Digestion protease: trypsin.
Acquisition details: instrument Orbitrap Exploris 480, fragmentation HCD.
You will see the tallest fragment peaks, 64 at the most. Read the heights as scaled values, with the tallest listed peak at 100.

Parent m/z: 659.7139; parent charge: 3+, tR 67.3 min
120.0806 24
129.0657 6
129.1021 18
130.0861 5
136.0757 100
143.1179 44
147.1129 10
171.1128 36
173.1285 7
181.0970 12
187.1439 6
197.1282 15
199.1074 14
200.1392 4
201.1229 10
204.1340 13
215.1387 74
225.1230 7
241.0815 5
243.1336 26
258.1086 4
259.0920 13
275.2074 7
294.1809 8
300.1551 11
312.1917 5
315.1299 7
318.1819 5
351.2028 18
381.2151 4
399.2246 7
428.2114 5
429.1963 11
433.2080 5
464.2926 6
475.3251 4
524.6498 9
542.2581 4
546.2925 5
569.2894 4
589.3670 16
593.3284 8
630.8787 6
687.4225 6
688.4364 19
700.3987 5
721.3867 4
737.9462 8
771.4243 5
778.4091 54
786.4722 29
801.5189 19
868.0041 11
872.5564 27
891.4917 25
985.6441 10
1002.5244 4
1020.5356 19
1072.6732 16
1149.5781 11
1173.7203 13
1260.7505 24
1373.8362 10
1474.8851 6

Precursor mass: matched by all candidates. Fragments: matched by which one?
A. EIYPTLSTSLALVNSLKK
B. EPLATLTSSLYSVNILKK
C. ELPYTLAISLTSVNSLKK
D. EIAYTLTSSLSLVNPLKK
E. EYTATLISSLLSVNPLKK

A, that is, EIYPTLSTSLALVNSLKK.

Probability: 99%
Fragment annotation: 136.0757: immonium Y | 215.1387: a2 | 171.1128: internal PT-28 | 786.4722: y15(2+) | 872.5564: y8 | 243.1336: b2 | 1260.7505: y12 | 801.5189: y7 | 688.4364: y6 | 129.1021: y1-18 | 589.3670: y5 | 1072.6732: y10 | 199.1074: internal PT | 1173.7203: y11 | 181.0970: internal PT-18 | 868.0041: y16(2+) | 985.6441: y9 | 147.1129: y1 | 1373.8362: y13 | 201.1229: internal LS | 524.6498: y15(3+) | 294.1809: internal PTL-18 | 737.9462: y14(2+) | 173.1285: internal LS-28 | 225.1230: b2-18 | 275.2074: y2 | 399.2246: internal PTLS | 687.4225: y13(2+) | 1474.8851: y14 | 630.8787: y12(2+) | 130.0861: y1-17 | 312.1917: internal PTL | 475.3251: y4